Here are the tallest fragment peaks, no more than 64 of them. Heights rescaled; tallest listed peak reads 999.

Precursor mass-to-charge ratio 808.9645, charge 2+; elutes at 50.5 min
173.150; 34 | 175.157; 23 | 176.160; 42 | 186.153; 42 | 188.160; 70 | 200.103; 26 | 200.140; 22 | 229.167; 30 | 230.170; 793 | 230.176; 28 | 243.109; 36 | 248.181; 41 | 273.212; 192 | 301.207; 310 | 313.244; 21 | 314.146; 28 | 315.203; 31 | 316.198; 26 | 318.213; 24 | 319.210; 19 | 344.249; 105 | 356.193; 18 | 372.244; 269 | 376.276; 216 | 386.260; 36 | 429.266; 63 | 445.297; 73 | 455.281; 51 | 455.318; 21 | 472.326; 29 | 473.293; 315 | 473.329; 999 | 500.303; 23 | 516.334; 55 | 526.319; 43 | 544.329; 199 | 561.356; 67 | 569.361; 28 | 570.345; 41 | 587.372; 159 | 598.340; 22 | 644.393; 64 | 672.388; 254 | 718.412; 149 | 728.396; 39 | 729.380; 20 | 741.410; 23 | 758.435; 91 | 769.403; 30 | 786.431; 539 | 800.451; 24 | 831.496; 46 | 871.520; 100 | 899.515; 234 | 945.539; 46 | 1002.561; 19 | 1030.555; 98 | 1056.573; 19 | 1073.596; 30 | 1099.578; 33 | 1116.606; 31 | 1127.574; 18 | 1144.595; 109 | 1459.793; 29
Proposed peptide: (+229.16)-AATAQNIMNPK(+229.16)
Est. probability: 0.99
PTMs: a TMT 6/10/11-plex tag on the N-terminus and a TMT 6/10/11-plex tag on K11 | Mass error: +1.4 ppm | Share of listed intensity explained: 88% | Cleavages seen: 10 of 10 | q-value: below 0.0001 | From protein: Ankyrin repeat and SAM domain-containing protein 4B (ANKS4B, Q8N8V4) | Species: Homo sapiens | Precursor neutral mass: 1615.914 Da | Order not shown by the fragments: none
Fragment ions:
- y2, 473.329
- intact tag, 230.170
- b6, 786.431
- b3, 473.293
- b1, 301.207
- b2, 372.244
- b5, 672.388
- b7, 899.515
- y1, 376.276
- b4, 544.329
- a1, 273.212
- y3, 587.372
- y4, 718.412
- b9, 1144.595
- a2, 344.249
- a7, 871.520
- b8, 1030.555
- a6, 758.435
- a3, 445.297
- a5, 644.393
- a4, 516.334
- b3-H2O, 455.281
- y5, 831.496
- y6, 945.539
- b4-H2O, 526.319
- y3-NH3, 570.345
- internal QN, 243.109
- a9, 1116.606
- b6-NH3, 769.403
- y7, 1073.596
- y3-H2O, 569.361
- internal AQN, 314.146
- internal AQ, 200.103
- precursor-NH3^2, 800.451
- y2-H2O, 455.318
- a8, 1002.561
- y7-NH3, 1056.573
- internal QNI, 356.193
- b9-NH3, 1127.574

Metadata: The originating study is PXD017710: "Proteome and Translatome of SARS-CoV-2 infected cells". Sample: Homo sapiens. Sample conditions: run type: fraction series; material: cells; fraction: 6. The sample was digested using trypsin. MS/MS on Q Exactive HF, fragmentation by HCD.